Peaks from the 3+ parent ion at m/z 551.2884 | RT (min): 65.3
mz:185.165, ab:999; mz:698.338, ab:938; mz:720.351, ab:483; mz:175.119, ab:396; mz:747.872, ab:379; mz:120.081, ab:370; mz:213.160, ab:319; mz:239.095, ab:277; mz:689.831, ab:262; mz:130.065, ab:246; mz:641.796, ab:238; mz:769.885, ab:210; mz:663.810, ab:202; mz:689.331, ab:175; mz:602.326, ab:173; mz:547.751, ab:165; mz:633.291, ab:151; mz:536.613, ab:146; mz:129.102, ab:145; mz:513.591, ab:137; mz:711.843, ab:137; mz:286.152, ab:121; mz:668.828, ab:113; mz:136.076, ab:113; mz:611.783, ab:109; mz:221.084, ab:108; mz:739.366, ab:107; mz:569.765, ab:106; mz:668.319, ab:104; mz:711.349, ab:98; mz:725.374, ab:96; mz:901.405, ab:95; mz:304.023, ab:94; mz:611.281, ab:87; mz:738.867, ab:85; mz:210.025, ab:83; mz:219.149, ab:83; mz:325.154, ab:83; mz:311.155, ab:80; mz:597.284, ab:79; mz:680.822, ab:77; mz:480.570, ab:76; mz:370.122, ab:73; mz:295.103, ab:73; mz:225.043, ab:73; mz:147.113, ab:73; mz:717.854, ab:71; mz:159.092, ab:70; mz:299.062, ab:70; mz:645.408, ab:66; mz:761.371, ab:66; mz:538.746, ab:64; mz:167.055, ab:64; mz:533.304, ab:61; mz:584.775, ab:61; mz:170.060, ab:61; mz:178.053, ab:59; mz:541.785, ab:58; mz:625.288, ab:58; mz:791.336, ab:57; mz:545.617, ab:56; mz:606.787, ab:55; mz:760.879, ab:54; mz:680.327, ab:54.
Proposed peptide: none found
Neutral mass: 1650.843 Da

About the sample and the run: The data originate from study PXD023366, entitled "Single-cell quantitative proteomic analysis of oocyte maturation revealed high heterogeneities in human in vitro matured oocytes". Sample origin: Homo sapiens. The sample: material: oocyte (single cell); time: germinal vesicle stage; treatment: none (immature). The protease here was trypsin. Spectra were recorded on Q Exactive HF using HCD fragmentation.